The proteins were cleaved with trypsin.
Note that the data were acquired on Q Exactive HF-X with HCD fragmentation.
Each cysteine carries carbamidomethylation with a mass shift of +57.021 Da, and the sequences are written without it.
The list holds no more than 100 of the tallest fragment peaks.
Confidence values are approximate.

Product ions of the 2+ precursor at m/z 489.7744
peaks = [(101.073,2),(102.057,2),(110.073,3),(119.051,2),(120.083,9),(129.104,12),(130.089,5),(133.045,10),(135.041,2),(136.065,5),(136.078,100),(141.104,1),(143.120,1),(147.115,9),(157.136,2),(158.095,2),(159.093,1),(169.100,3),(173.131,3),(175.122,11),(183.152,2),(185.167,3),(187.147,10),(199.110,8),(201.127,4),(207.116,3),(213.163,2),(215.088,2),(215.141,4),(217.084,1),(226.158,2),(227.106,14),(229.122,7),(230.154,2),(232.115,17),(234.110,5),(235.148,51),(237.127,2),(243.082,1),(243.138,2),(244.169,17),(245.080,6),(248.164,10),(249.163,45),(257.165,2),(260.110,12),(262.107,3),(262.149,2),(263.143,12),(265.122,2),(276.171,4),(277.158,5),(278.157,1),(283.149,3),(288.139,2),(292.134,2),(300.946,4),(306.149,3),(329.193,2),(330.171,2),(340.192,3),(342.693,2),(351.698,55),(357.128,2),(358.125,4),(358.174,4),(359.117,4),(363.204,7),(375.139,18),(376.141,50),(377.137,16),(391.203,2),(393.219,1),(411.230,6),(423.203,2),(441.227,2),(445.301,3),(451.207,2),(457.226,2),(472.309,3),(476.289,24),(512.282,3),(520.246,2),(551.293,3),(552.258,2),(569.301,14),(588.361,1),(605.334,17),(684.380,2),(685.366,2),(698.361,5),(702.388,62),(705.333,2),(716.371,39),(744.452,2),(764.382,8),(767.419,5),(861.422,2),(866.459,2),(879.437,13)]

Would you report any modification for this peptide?
Modifications to report: none.

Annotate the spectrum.
y1 +R: 175.122
y3 +TS: 363.204
y4 +I: 476.289
y5 +E: 605.334
y6 +P: 702.388
y6++: 351.698
b2 +YI: 277.158
y1-NH3: 158.095
y6-H2O: 684.380
y6-NH3: 685.366
y6-H2O++: 342.693
a2: 249.163
IPE internal: 340.192
imm E: 102.057
imm Y: 136.078

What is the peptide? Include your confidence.
1. YIPEITSR (prob. 0.99)